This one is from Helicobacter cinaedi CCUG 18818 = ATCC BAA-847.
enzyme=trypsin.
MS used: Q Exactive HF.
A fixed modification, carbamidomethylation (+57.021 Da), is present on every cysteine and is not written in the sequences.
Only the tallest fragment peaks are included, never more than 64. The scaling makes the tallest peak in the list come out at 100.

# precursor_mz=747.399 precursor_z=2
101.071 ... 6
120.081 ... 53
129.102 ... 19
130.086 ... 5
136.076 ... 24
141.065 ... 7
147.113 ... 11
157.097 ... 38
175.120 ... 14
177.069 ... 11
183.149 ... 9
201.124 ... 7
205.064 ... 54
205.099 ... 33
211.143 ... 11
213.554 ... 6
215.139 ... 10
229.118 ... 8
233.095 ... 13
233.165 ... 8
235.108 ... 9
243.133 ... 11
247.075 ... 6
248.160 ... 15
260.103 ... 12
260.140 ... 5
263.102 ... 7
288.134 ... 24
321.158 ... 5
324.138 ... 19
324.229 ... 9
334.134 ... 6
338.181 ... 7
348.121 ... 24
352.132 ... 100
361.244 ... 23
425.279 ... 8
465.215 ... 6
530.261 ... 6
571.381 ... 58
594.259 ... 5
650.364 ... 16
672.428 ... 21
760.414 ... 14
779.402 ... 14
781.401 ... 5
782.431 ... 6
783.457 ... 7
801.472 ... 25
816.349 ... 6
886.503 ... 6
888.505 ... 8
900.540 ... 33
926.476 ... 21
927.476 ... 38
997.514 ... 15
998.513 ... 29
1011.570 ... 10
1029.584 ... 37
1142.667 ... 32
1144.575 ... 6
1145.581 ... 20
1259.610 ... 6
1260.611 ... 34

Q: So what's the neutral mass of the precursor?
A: Computed: 1492.783 Da. Method: (m/z − 1.00728) × 2.

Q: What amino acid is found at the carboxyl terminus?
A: The residue is lysine (K).

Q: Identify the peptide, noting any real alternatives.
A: M(+15.99)GFLEVETPILTK
Conf.: 99%
Not ruled out: none in contention

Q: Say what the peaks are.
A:
| m/z | ion |
|---|---|
| 147.113 | y1 |
| 248.160 | y2 |
| 361.244 | y3 |
| 571.381 | y5 |
| 672.428 | y6 |
| 801.472 | y7 |
| 900.540 | y8 |
| 1029.584 | y9 |
| 1142.667 | y10 |
| 205.064 | b2 |
| 352.132 | b3 |
| 465.215 | b4 |
| 594.259 | b5 |
| 129.102 | y1-H2O |
| 130.086 | y1-NH3 |
| 783.457 | y7-H2O |
| 1011.570 | y9-H2O |
| 141.065 | b2-CH4SO |
| 288.134 | b3-CH4SO |
| 530.261 | b5-CH4SO |
| 177.069 | a2 |
| 324.138 | a3 |
| 183.149 | int PI-CO |
| 201.124 | int EV-CO |
| 211.143 | int PI |
| 215.139 | int LT |
| 229.118 | int EV |
| 243.133 | int LE |
| 324.229 | int PIL |
| 425.279 | int TPIL |
| 120.081 | immonium F |

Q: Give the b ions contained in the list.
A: b2, b3, b4 and b5.

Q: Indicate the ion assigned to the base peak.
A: The identity of the m/z 352.132 peak is b3: the first 3 residues (MGF), charge 1+.